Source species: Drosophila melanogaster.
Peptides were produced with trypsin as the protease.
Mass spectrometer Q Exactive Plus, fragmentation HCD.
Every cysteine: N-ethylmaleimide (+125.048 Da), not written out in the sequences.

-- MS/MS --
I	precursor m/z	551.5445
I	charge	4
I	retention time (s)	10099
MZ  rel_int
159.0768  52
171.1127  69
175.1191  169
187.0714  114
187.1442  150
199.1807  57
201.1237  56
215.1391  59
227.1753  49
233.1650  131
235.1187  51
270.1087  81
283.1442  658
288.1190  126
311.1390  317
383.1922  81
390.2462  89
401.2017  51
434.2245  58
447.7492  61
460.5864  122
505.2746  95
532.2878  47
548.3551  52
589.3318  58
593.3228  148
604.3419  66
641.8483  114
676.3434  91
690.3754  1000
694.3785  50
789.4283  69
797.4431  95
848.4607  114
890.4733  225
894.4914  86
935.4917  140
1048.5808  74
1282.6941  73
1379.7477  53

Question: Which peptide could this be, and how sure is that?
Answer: YFIGETLPPHLSPFVDSKR, 99%

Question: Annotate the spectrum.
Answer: 159.08: internal GE-CO, 171.11: internal IG, 175.12: y1, 187.07: internal GE, 187.14: internal TL-CO, 201.12: internal LS, 215.14: internal TL, 235.12: internal PH, 270.11: internal GET-H2O, 283.14: a2, 288.12: internal GET, 311.14: b2, 390.25: y3, 401.20: internal IGET, 460.59: y12 3+, 505.27: y4, 532.29: internal PPHLS, 593.32: y10 2+, 604.34: y5, 641.85: y11 2+, 690.38: y12 2+, 797.44: y14 2+, 848.46: y7, 890.47: y16 2+, 935.49: y8, 1048.58: y9, 1282.69: y11, 1379.75: y12